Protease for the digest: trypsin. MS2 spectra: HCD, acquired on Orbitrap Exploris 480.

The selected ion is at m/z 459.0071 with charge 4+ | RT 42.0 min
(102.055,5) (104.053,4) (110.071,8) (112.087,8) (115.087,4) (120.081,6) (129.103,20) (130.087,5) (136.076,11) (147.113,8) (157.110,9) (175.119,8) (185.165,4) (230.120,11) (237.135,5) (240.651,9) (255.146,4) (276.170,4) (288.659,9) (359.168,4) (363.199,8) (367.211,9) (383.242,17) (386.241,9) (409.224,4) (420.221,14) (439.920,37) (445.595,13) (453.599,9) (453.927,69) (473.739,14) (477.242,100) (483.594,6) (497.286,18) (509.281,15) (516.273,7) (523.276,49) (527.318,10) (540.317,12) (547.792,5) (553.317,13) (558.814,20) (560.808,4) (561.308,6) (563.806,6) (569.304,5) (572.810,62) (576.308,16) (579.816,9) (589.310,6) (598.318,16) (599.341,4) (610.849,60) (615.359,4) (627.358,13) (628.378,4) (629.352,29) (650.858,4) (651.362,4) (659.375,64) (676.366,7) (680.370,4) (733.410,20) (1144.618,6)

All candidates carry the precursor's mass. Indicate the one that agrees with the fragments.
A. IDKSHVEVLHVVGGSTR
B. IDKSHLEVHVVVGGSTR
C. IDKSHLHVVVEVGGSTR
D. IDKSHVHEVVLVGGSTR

Option: D; peptide: IDKSHVHEVVLVGGSTR.

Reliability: 0.99
Matched peaks:
imm E: 102.06
imm H: 110.07
imm R-NH3: 112.09
y1-H2O: 157.11
y1: 175.12
y5-H2O++: 230.12
y2: 276.17
y6++: 288.66
y3: 363.20
b7++: 409.22
y4: 420.22
b8++: 473.74
y5: 477.24
b9++: 523.28
b10-H2O++: 563.81
b10++: 572.81
y6: 576.31
b11++: 629.35
b6: 680.37
b10: 1144.62